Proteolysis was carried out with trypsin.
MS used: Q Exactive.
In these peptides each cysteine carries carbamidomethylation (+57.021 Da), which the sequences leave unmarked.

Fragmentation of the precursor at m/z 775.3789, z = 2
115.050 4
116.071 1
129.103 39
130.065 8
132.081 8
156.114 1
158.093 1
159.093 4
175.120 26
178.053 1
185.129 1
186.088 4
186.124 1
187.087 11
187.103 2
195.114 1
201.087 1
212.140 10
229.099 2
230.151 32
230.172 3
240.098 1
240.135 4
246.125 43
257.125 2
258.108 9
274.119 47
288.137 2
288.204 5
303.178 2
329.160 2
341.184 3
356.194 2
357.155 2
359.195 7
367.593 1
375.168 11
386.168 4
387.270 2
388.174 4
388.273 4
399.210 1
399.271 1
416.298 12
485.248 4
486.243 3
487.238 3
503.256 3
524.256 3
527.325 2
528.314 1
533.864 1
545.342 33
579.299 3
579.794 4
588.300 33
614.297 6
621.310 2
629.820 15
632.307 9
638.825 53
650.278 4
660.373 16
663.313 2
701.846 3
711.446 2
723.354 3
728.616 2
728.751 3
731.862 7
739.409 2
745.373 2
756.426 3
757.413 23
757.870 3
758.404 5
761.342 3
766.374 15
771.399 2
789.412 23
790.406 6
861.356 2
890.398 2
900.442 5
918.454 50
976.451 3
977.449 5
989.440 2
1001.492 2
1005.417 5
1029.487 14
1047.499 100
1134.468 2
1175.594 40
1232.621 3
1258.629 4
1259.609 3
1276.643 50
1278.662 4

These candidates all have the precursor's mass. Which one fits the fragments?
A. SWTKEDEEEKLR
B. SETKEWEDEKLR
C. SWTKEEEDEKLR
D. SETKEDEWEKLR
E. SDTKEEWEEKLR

C = SWTKEEEDEKLR. Match counts for b and y ions: 18 for A, 12 for B, 21 for C, 8 for D and 7 for E.

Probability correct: 99%
What each peak is:
  175.120 y1
  288.204 y2
  416.298 y3
  545.342 y4
  660.373 y5
  789.412 y6
  918.454 y7
  1047.499 y8
  524.256 y8^2
  1175.594 y9
  588.300 y9^2
  1276.643 y10
  638.825 y10^2
  731.862 y11^2
  274.119 b2
  375.168 b3
  632.307 b5
  761.342 b6
  890.398 b7
  1005.417 b8
  1134.468 b9
  158.093 y1-17
  399.271 y3-17
  528.314 y4-17
  771.399 y6-18
  900.442 y7-18
  1029.487 y8-18
  579.299 y9-18^2
  1258.629 y10-18
  1259.609 y10-17
  629.820 y10-18^2
  723.354 y11-17^2
  357.155 b3-18
  485.248 b4-18
  614.297 b5-18
  246.125 a2
  766.374 precursor-18^2
  212.140 internal-TK-18
  230.151 internal-TK
  288.137 internal-WT
  341.184 internal-TKE-18
  359.195 internal-TKE
  159.093 immonium W